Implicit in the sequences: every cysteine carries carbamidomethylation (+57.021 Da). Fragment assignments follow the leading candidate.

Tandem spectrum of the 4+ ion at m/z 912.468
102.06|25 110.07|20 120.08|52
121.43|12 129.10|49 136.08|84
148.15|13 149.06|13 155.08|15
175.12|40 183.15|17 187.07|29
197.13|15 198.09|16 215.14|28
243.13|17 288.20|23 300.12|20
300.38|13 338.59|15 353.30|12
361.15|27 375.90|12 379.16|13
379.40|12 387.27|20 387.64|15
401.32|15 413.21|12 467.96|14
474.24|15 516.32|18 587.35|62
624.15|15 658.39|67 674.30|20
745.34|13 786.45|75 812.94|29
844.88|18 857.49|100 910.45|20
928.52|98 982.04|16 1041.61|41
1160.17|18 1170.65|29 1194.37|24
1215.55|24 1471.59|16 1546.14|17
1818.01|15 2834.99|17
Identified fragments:
  102.06 immonium E
  136.08 immonium Y
  175.12 y1
  197.13 TI-H2O internal
  215.14 TI internal
  243.13 EL internal
  288.20 y2
  361.15 b4-H2O
  379.16 b4
  387.27 y3
  474.24 b5-H2O
  516.32 y4
  587.35 y5
  658.39 y6
  786.45 y7
  857.49 y8
  928.52 y9
  1041.61 y10
  1170.65 y11
Match: GGYTISDDSSGNKPDVILIGTGSELEIAAQAAEVLR (probable, 90%)
Modified residues: none
Molecular formula: C156H256N42O58
Matched intensity: 55%
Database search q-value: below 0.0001
Order taken from the database: G1-T4, I5-L25

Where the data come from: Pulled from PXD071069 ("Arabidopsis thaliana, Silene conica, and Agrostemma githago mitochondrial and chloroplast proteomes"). The sample was digested using trypsin. Spectra from Q Exactive HF, fragmentation method HCD.